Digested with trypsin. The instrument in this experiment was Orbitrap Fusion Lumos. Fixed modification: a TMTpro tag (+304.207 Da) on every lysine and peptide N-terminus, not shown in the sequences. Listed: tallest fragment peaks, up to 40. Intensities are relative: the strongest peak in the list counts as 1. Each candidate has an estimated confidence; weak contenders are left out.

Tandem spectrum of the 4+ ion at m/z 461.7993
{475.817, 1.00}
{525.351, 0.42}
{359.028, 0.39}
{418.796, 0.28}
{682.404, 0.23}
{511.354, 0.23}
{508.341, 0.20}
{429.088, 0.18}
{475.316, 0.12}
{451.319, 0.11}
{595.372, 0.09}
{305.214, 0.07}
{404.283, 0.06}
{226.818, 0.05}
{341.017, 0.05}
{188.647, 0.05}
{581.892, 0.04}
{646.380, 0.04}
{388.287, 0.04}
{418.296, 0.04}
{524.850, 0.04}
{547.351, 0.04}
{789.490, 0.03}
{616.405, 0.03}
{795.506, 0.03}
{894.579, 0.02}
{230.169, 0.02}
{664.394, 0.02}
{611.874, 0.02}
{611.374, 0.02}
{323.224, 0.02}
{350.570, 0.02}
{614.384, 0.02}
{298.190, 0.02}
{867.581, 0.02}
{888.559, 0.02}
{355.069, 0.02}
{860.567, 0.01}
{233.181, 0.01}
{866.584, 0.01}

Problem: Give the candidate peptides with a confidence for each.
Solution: VKNVLSSGK
Probability: 99%

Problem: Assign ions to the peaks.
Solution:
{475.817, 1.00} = b3++
{525.351, 0.42} = b4++
{359.028, 0.39} = none
{418.796, 0.28} = b2++
{682.404, 0.23} = y4
{511.354, 0.23} = none
{508.341, 0.20} = y2
{429.088, 0.18} = none
{475.316, 0.12} = none
{451.319, 0.11} = y1
{595.372, 0.09} = y3
{305.214, 0.07} = cleaved tag
{404.283, 0.06} = b1
{226.818, 0.05} = none
{341.017, 0.05} = none
{188.647, 0.05} = none
{581.892, 0.04} = b5++
{646.380, 0.04} = none
{388.287, 0.04} = none
{418.296, 0.04} = none
{524.850, 0.04} = none
{547.351, 0.04} = int. KN
{789.490, 0.03} = none
{616.405, 0.03} = b6-H2O++
{795.506, 0.03} = none
{894.579, 0.02} = none
{230.169, 0.02} = none
{664.394, 0.02} = y4-H2O
{611.874, 0.02} = none
{611.374, 0.02} = none
{323.224, 0.02} = none
{350.570, 0.02} = none
{614.384, 0.02} = none
{298.190, 0.02} = y3++
{867.581, 0.02} = none
{888.559, 0.02} = none
{355.069, 0.02} = none
{860.567, 0.01} = none
{233.181, 0.01} = none
{866.584, 0.01} = none

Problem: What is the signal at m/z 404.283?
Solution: Ion b1 is the peak at m/z 404.283: the first residue (V), charge 1+.

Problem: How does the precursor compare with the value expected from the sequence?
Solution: Computed m/z 461.8001, giving -1.7 ppm error.

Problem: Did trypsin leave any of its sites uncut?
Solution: Yes, 1: after K2.